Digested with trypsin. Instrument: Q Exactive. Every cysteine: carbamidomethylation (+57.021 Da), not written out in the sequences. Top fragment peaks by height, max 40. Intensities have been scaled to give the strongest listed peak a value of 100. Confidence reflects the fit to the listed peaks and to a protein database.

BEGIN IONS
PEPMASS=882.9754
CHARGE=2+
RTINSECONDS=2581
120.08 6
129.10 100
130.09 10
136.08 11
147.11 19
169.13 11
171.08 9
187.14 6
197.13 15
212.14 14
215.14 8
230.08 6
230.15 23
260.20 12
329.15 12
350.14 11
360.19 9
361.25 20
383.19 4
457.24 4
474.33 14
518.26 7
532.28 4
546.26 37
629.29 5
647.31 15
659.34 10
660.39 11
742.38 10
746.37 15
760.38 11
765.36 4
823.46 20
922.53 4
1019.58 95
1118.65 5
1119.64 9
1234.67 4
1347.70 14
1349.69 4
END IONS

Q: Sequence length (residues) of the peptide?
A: 16 residues in total.

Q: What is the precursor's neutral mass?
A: Evaluating 2 × (m/z − 1.00728) gives 1763.936 Da.

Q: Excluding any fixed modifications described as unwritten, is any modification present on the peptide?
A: Modifications to report: none.

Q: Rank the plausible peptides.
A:
#1 TSTKNDVPVYGEITLK [very high]

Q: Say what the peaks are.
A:
147.11,y1 +K
260.20,y2 +L
361.25,y3 +T
474.33,y4 +I
660.39,y6 +GE
823.46,y7 +Y
922.53,y8 +V
1019.58,y9 +P
1118.65,y10 +V
532.28,b5
647.31,b6 +D
746.37,b7 +V
129.10,y1-H2O
130.09,y1-NH3
171.08,b2-H2O
629.29,b6-H2O
169.13,internal VP-CO
187.14,internal IT-CO
197.13,internal VP
212.14,internal TK-H2O
215.14,internal IT
230.08,internal ND
230.15,internal TK
329.15,internal NDV
350.14,internal YGE
360.19,internal PVY
457.24,internal KNDV
546.26,internal PVYGE
659.34,internal PVYGEI
136.08,imm. Y

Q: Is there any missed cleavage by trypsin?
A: The enzyme failed to cut after K4, giving a count of 1.